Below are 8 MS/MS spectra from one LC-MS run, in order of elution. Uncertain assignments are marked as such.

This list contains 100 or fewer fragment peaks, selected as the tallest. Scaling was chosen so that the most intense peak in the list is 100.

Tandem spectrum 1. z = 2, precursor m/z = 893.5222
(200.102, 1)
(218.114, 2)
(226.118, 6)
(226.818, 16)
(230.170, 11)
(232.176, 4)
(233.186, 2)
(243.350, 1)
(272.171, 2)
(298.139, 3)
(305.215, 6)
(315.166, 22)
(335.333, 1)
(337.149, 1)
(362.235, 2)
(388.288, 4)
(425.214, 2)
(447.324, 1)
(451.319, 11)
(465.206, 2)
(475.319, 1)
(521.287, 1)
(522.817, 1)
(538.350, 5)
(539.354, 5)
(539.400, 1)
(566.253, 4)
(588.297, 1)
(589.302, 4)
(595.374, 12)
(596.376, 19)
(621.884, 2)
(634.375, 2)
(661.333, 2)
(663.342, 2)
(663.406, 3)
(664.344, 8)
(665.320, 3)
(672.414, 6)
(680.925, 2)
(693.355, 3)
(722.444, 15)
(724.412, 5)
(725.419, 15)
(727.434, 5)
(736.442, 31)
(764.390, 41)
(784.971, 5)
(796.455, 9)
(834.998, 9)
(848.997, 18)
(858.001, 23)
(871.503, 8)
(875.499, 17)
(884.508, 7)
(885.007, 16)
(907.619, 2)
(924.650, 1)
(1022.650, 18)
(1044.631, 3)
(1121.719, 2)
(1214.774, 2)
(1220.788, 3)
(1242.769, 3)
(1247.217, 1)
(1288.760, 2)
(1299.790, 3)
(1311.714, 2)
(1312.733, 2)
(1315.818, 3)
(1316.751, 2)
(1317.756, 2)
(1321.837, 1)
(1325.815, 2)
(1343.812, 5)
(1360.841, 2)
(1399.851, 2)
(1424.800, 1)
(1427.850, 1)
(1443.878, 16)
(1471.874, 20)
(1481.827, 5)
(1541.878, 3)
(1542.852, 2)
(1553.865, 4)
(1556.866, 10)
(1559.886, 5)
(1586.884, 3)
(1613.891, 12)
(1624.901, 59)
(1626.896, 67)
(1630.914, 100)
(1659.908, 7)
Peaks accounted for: none made
Assignment: unassigned

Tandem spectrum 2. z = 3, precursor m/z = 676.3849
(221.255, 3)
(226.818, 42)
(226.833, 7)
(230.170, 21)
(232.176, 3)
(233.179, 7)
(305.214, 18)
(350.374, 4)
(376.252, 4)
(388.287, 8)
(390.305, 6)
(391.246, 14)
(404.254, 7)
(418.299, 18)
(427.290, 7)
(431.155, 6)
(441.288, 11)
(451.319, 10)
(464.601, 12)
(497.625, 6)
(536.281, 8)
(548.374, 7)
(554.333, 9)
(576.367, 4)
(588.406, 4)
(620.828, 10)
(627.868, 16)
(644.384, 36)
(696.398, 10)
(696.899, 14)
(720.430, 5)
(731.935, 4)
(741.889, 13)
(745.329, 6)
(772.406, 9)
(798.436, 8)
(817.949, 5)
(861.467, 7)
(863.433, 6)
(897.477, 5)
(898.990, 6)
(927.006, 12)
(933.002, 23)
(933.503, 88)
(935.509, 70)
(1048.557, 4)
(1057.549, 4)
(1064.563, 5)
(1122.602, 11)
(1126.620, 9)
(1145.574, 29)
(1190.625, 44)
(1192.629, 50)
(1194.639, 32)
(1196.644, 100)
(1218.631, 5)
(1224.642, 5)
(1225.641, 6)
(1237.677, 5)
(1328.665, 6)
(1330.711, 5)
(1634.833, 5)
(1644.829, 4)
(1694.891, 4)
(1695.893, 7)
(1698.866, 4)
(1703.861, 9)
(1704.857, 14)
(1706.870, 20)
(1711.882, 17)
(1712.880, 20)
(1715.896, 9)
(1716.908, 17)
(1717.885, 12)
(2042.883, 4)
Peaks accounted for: 536.28 is y4 | 772.41 is y6 +HV | 1145.57 is y9 +PEF | 817.95 is y11^2+ +GK(tmtpro) | 441.29 is b3^2+ +(tmtpro)-SGK(tmtpro) | 554.33 is b5^2+ +PE | 627.87 is b6^2+ +F | 696.40 is b7^2+ +H | 305.21 is whole tag | 696.90 is b7^2+ iso1
Assignment: (tmtpro)-SGK(tmtpro)PEFHVVFDR selected as M+1
How sure: 0.60
Alternative assignments: none close

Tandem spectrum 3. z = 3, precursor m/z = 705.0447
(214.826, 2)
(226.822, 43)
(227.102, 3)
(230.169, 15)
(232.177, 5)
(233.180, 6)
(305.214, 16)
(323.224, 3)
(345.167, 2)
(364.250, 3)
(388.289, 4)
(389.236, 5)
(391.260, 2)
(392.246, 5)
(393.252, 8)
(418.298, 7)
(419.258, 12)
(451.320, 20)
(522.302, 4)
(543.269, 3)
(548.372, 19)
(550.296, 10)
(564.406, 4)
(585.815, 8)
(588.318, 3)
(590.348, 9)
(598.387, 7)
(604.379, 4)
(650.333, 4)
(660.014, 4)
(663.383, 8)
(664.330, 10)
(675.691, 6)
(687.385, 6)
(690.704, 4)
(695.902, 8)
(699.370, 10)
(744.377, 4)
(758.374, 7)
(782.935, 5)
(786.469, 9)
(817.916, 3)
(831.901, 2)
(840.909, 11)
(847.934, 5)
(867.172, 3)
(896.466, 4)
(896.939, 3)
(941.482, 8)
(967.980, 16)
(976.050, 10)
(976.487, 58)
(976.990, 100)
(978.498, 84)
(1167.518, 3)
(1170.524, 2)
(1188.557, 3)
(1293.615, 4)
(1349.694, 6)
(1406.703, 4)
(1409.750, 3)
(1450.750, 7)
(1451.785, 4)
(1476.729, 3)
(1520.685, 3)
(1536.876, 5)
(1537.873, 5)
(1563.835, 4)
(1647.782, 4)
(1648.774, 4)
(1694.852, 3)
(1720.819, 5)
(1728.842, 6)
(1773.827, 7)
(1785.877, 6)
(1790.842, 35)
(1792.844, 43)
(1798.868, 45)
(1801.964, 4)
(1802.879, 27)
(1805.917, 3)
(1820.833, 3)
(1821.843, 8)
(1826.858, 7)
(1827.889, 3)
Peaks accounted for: 451.32 is y1 +K(tmtpro) | 598.39 is y2 +F | 786.47 is y4 +ST | 1349.69 is y9 | 1450.75 is y10 +T | 1563.84 is y11 +L | 847.93 is y12^2+ +M | 419.26 is b1 +(tmtpro)-N | 550.30 is b2 +M | 663.38 is b3 +L | 391.26 is a1 | 522.30 is a2 | 699.37 is precursor-17^3+ | 305.21 is whole tag
Assignment: (tmtpro)-NMLTGQNLESTFK(tmtpro) + a sodium ion in place of a proton (+21.982 Da) (site open)
How sure: 0.40
Alternative assignments: none close

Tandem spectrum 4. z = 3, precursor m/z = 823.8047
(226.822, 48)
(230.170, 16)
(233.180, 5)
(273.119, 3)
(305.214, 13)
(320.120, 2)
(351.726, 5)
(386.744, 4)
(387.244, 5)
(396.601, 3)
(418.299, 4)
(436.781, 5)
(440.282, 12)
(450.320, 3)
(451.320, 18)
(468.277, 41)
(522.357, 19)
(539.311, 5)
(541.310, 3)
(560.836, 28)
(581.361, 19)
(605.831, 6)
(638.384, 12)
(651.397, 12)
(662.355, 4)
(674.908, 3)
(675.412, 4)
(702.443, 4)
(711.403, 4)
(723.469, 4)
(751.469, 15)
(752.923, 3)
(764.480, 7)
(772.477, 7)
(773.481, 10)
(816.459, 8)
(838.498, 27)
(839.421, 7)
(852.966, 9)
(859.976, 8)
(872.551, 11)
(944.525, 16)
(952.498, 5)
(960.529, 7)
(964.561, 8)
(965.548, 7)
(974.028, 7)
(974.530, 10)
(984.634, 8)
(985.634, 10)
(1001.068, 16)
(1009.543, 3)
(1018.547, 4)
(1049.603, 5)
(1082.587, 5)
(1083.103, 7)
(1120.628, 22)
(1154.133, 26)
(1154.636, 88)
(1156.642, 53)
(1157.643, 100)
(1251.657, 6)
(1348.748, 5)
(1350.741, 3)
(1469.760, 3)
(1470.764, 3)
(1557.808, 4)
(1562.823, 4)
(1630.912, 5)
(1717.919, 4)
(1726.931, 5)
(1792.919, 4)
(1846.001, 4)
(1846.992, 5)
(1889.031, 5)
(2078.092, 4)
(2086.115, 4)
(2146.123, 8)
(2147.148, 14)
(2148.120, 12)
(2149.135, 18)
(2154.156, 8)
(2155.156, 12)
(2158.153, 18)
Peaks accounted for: 451.32 is y1 +K(tmtpro) | 522.36 is y2 +A | 651.40 is y3 +E | 764.48 is y4 +I | 964.56 is y6 +AE | 560.84 is y7^2+ +R | 1630.91 is y12 | 1717.92 is y13 +S | 944.53 is y15^2+ +GL | 1001.07 is y16^2+ +L | 468.28 is b1 +(tmtpro)-Y | 581.36 is b2 +L | 638.38 is b3 +G | 751.47 is b4 +L | 838.50 is b5 +S | 1049.60 is b7 +PN | 1120.63 is b8 +A | 1348.75 is b10 +LD | 752.92 is b11^2+ +R | 852.97 is b13^2+ +AE | 974.03 is b15^2+ +IE | 1009.54 is b16^2+ +A | 440.28 is a1 | 723.47 is a4 | 305.21 is whole tag | 974.53 is b15^2+ iso1
Assignment: (tmtpro)-YLGLSPNALDRAEIEAK(tmtpro) selected as M+1
How sure: 0.99
Alternative assignments: none close
From protein: Uncharacterized protein (Bd0075, Q6MRK3)
Residues: 959-975

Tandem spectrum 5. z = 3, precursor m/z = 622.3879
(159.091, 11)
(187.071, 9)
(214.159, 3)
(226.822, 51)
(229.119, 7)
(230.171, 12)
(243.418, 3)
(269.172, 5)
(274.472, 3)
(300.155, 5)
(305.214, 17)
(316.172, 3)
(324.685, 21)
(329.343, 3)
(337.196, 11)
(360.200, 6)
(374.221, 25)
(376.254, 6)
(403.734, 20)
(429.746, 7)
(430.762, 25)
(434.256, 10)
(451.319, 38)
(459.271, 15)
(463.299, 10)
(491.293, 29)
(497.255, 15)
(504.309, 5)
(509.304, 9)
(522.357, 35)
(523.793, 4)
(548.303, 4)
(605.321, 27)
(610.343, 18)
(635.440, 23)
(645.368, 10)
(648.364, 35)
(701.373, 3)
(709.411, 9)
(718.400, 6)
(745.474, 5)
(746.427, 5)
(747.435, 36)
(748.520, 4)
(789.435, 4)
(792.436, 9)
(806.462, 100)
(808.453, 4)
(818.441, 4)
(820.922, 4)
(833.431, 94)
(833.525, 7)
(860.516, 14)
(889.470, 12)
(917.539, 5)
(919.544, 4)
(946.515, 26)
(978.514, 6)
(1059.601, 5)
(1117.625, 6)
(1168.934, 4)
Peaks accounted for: 451.32 is y1 +K(tmtpro) | 522.36 is y2 +A | 635.44 is y3 +L | 748.52 is y4 +L | 648.36 is b3 +(tmtpro)-TNQ | 747.44 is b4 +V | 860.52 is b5 +L | 917.54 is b6 +G | 305.21 is whole tag
Assignment: (tmtpro)-TNQVLGQALLAK(tmtpro) selected as M+1
How sure: 0.90
Alternative assignments: (tmtpro)-TNQVLGQ(deam)ALLAK(tmtpro) [0.05]

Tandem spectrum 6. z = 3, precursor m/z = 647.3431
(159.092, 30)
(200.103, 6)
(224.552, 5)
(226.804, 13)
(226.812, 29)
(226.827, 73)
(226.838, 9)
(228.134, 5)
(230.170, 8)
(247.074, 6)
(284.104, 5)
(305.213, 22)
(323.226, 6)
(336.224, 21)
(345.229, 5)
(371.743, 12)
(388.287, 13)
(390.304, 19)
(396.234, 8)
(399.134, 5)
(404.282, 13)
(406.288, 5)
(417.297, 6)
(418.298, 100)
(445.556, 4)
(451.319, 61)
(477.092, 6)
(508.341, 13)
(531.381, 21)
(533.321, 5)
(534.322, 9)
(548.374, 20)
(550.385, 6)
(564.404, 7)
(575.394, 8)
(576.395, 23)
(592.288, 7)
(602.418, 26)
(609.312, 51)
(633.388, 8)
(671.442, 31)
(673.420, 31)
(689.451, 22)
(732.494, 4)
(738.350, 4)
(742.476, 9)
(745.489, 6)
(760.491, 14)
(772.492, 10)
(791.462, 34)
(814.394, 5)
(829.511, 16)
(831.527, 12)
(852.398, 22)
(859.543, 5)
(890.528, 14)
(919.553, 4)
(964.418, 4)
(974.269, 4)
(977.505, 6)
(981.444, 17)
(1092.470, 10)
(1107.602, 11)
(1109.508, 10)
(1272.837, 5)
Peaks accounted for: 609.31 is y4 | 738.35 is y5 +E | 852.40 is y6 +N | 981.44 is y7 +E | 1109.51 is y8 +Q | 418.30 is b1 +(tmtpro)-L | 531.38 is b2 +L | 602.42 is b3 +A | 689.45 is b4 +S | 760.49 is b5 +A | 831.53 is b6 +A | 592.29 is y4-17 | 964.42 is y7-17 | 1092.47 is y8-17 | 671.44 is b4-18 | 742.48 is b5-18 | 390.30 is a1 | 732.49 is a5 | 200.10 is int. AQ | 159.09 is W immonium | 305.21 is whole tag
Assignment: (tmtpro)-LLASAAQENEPFW(kyn)R
How sure: 0.85
Alternative assignments: none close

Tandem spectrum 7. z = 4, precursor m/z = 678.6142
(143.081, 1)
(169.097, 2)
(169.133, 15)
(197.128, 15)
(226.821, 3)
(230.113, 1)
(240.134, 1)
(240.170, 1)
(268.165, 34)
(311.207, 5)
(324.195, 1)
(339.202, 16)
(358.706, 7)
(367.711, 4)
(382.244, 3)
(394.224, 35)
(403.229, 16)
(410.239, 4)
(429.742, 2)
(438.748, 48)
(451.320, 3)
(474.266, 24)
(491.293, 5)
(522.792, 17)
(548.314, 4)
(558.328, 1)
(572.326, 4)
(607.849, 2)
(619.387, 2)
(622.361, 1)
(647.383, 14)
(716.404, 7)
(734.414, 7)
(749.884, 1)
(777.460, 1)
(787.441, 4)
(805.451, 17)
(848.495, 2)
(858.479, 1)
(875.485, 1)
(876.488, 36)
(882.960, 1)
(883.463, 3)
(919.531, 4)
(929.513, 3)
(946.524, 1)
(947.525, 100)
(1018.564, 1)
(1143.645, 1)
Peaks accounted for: 451.32 is y1 +K(tmtpro) | 882.96 is y16^2+ | 491.29 is b1 +(tmtpro)-W | 548.31 is b2 +G | 647.38 is b3 +V | 734.41 is b4 +S | 805.45 is b5 +A | 876.49 is b6 +A | 947.53 is b7 +A | 1143.65 is b9 +PV | 716.40 is b4-18 | 787.44 is b5-18 | 858.48 is b6-18 | 929.51 is b7-18 | 619.39 is a3 | 777.46 is a5 | 848.50 is a6 | 919.53 is a7 | 143.08 is int. AA | 169.10 is int. AP | 169.13 is int. PV-28 | 197.13 is int. PV | 230.11 is int. SAA | 240.13 is int. AAP | 268.17 is int. APV | 339.20 is int. AAPV | 410.24 is int. PVAAA
Assignment: (tmtpro)-WGVSAAAPVAAAAAGPAAAVEEK(tmtpro) + a calcium ion in place of two protons (+37.947 Da) (site open)
How sure: 0.40
Alternative assignments: none close

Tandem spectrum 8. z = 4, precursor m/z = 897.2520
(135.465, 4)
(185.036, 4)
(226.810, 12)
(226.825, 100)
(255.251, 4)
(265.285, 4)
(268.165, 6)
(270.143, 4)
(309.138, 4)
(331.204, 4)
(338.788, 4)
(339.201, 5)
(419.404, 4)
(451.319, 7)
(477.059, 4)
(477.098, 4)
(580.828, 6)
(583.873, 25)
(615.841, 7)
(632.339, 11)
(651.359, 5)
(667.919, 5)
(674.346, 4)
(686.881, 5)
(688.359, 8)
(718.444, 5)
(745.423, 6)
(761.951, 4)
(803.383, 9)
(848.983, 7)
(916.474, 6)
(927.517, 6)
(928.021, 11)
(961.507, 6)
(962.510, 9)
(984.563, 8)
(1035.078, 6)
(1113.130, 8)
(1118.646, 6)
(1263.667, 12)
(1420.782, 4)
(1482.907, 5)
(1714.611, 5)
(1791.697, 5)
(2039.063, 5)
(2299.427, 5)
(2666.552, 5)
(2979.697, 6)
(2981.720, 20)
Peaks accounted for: 688.36 is y6 | 803.38 is y7 +N(deam) | 916.47 is y8 +I | 1263.67 is y11 +PLH | 632.34 is y11^2+ | 583.87 is b6^2+ | 667.92 is b8^2+ +PA | 718.44 is b9^2+ +T | 927.52 is b13^2+ | 270.14 is int. PAT | 928.02 is b13^2+ iso1
Assignment: (tmtpro)-VTGATK(tmtpro)PATMETGLTVGVPLHIN(deam)EGDVLR
How sure: 0.90
Alternative assignments: none close
From protein: Elongation factor P (efp, Q6MKB4)
Residues: 145-173

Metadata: Cleavage enzyme: trypsin. Instrument used: Orbitrap Fusion Lumos.